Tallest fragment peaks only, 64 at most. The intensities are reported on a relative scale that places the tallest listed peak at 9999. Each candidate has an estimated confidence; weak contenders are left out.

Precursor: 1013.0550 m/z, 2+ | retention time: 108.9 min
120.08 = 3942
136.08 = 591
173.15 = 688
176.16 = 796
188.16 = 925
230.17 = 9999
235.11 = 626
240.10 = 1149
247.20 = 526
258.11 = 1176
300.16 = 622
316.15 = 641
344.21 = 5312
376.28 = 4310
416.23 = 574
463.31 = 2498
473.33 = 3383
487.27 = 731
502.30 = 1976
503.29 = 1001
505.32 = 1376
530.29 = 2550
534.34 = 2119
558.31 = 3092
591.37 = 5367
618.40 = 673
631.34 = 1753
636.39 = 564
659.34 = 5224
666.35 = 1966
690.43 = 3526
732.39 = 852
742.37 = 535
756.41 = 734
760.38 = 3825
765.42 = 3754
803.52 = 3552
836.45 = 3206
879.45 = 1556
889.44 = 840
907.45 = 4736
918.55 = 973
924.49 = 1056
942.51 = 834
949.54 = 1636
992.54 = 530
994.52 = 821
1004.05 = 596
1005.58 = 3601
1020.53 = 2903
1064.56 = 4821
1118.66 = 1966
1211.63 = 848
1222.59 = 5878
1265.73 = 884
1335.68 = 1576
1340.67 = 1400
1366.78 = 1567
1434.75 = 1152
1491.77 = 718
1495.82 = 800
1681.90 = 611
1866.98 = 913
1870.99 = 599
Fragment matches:
230.17 cleaved tag
1222.59 b8
591.37 y4
344.21 b1
659.34 b3
907.45 b5
376.28 y1
120.08 imm(F)
760.38 b4
1005.58 y8
803.52 y6
690.43 y5
1020.53 b6
530.29 b2
463.31 y2
534.34 y3
502.30 a2
1118.66 y9
631.34 a3
1335.68 b9
1366.78 y11
879.45 a5
1434.75 b10
918.55 y7
1265.73 y10
732.39 a4
889.44 b5-H2O
1495.82 y12
1491.77 b11
316.15 internal-ISD
1681.90 y13
1004.05 parent-H2O++
742.37 b4-H2O
992.54 a6
Proposed sequence: (tmt)-NWETFISDIVGASK(tmt) (secure)
Modifications: a TMT 6/10/11-plex tag on the N-terminus and a TMT 6/10/11-plex tag on K14
Elemental formula: C87[13C]8H147N19[15N]2O27
Intensity explained: 68%
Bonds covered: 13 of 13
Taxon: Drosophila melanogaster
Observed mass: 2024.095 Da
Stretches of unproven order: none

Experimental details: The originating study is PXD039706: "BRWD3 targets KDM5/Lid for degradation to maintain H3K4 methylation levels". The sample material stems from Drosophila melanogaster. Sample conditions: material: embryos; time: 18-24 h after egg laying; extract: anti-HA immunoprecipitation; mixed conditions: BRWD3-HA IP and Oregon-R control IP, 3 replicates each. Peptides were generated by digestion with trypsin. Data were collected with HCD fragmentation on Orbitrap Fusion.